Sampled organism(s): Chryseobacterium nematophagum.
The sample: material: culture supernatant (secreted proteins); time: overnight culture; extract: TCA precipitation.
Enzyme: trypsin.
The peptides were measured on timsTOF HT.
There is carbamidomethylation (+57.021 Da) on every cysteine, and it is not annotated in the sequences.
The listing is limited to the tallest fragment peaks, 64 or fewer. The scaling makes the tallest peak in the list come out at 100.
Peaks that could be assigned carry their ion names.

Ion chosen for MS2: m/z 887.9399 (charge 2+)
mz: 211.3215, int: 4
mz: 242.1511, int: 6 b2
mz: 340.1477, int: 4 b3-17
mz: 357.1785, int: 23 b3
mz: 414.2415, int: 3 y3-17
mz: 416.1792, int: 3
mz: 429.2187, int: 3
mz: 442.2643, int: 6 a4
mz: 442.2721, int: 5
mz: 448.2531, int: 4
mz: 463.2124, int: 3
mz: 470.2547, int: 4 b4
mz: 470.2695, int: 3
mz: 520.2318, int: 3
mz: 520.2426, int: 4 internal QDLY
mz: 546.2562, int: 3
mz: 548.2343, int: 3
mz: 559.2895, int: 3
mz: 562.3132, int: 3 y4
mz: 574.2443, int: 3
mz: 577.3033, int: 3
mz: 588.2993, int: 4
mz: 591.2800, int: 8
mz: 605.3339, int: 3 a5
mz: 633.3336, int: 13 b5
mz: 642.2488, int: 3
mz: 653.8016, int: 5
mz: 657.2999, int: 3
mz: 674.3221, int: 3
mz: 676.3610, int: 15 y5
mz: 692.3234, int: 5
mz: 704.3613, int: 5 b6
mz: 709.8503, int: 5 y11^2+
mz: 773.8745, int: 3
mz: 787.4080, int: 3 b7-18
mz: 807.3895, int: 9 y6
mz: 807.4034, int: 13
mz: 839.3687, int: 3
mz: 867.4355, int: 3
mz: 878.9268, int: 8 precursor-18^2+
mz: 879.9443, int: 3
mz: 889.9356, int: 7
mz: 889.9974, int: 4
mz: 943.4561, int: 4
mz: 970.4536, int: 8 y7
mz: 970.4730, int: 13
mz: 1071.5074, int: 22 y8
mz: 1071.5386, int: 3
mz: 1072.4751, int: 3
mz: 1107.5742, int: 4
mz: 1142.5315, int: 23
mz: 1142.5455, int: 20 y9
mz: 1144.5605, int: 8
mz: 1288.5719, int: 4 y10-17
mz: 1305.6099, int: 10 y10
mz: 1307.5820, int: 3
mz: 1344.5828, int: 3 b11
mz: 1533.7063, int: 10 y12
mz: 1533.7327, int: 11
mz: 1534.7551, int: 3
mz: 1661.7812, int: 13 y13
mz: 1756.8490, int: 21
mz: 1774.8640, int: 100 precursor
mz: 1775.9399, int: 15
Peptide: IQDLYATYMNMQKR
ID confidence: confident, 99%
PTMs: none
Formula: C77H123N21O23S2
Explained intensity: 58%
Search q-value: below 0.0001
Precursor neutral mass: 1773.865 Da